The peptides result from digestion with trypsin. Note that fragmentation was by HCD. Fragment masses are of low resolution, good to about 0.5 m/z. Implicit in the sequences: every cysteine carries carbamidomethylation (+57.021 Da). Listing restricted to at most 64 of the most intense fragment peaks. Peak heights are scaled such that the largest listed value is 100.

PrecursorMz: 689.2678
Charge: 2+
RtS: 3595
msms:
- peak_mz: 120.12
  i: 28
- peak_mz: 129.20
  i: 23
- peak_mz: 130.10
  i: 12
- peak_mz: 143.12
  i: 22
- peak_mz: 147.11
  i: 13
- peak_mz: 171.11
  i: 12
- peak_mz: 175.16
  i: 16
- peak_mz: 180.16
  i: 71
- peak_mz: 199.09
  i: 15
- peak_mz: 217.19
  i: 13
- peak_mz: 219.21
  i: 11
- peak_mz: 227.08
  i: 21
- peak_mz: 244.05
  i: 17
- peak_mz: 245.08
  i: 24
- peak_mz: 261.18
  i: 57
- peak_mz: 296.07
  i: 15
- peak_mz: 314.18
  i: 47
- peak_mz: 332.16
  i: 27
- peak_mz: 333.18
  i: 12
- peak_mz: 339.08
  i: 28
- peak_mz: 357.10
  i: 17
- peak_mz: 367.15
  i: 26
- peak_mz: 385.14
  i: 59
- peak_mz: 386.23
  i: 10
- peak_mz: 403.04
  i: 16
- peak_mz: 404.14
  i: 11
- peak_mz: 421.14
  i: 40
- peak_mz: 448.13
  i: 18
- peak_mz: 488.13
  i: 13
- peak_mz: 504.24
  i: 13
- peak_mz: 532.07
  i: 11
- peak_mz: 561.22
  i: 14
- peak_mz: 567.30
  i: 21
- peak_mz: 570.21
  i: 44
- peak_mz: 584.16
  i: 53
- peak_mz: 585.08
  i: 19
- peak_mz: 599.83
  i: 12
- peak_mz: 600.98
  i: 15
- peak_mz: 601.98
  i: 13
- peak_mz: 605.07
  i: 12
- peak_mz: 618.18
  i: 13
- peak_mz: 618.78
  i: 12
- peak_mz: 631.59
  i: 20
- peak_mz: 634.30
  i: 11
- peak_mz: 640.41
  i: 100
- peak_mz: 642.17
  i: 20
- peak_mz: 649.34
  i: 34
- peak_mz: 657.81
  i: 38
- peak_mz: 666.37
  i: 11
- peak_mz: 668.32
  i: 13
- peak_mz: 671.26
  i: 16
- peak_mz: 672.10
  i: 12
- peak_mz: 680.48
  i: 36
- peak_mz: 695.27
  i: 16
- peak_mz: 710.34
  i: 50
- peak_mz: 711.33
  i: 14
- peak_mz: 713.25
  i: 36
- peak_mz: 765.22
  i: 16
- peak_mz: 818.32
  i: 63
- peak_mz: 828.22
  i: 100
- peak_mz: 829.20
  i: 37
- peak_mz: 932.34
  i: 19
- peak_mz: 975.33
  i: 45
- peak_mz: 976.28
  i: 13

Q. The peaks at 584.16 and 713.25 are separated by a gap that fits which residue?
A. The interval measures 129.09 and matches glutamate (E), residue mass 129.04.

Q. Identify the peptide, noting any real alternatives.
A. {"EDSAFDEYCNK": 0.99}

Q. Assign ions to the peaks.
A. {"imm. F": 120.12, "y1": 147.11, "b2-H2O": 227.08, "y2-NH3": 244.05, "b2": 245.08, "y2": 261.18, "b3": 332.16, "y5^2+": 357.10, "b4-H2O": 385.14, "b4-H2O isotope": 386.23, "b4": 403.04, "y3": 421.14, "y7^2+": 488.13, "b5-H2O": 532.07, "y4": 584.16, "y4 isotope": 585.08, "p-H2O^2+": 680.48, "y5-H2O": 695.27, "y5": 713.25, "y6": 828.22, "y6 isotope": 829.20, "y7": 975.33, "y7 isotope": 976.28}

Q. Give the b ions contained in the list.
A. b2, b3 and b4.

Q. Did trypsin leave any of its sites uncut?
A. The peptide contains none.